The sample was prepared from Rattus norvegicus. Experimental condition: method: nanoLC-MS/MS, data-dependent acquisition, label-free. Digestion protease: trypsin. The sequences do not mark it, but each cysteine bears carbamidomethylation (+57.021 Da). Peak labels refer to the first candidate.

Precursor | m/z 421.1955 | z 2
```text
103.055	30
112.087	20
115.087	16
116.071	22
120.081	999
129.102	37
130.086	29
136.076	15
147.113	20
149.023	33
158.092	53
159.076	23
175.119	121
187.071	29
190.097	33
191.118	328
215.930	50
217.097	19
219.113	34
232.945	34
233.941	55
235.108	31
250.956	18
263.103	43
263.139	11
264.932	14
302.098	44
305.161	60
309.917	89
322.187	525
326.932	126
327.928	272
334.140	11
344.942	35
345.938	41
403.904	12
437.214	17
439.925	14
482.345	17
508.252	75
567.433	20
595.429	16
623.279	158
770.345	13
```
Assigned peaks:
ion	m/z
y1	175.119
y2	322.187
y3	437.214
y4	508.252
y5	623.279
y6	770.345
b2	219.113
b3	334.140
y1-NH3	158.092
y2-NH3	305.161
a2	191.118
int(N(deam)A-CO)	159.076
int(N(deam)A)	187.071
int(FN(deam)-CO)	235.108
int(FN(deam))	263.103
int(N(deam)AD)	302.098
imm(R-NH3)	112.087
imm(F)	120.081
Leading candidate: AFN(deam)ADFR - very strong, 99%
Modified residues: deamidation on N3; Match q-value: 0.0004